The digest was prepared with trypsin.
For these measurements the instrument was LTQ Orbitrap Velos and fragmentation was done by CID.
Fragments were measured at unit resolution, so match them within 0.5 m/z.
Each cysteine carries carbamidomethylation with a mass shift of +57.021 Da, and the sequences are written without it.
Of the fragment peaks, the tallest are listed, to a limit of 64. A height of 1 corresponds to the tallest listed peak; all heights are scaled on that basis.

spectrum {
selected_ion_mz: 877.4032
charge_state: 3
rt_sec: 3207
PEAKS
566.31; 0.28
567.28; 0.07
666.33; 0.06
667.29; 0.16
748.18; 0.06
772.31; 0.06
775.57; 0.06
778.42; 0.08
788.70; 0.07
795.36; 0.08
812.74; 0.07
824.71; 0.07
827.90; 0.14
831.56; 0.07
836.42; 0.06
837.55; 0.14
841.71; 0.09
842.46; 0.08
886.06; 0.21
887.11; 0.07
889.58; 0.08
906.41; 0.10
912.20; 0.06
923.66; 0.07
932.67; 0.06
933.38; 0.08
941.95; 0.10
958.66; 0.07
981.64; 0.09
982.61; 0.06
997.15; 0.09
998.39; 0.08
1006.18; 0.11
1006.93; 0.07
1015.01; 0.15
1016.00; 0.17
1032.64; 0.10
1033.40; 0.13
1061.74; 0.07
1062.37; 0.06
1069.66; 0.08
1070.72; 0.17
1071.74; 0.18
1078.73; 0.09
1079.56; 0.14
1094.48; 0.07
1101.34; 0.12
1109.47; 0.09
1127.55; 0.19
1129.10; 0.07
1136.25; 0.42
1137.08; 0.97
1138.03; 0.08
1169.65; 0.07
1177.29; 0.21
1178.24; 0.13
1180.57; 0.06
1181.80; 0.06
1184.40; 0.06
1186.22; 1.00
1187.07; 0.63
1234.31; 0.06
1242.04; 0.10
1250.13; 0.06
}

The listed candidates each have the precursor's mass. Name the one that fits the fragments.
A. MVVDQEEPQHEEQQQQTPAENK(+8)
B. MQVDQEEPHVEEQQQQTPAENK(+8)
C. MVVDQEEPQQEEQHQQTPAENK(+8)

The answer is B. Series b and y, matched ions: 9 for A, 15 for B and 10 for C.

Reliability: almost certain, 99%
Assignments: 1186.22 = y20^2, 1136.25 = y19^2, 566.31 = y5, 886.06 = y15^2, 667.29 = y6, 1015.01 = y17^2, 837.55 = y14^2, 1033.40 = b17^2 or y9-H2O, 1006.18 = y17-H2O^2, 906.41 = y8-NH3, 778.42 = y7-NH3, 795.36 = y7, 1094.48 = b9, 567.28 = y5 13C, 923.66 = y8, 1250.13 = y21^2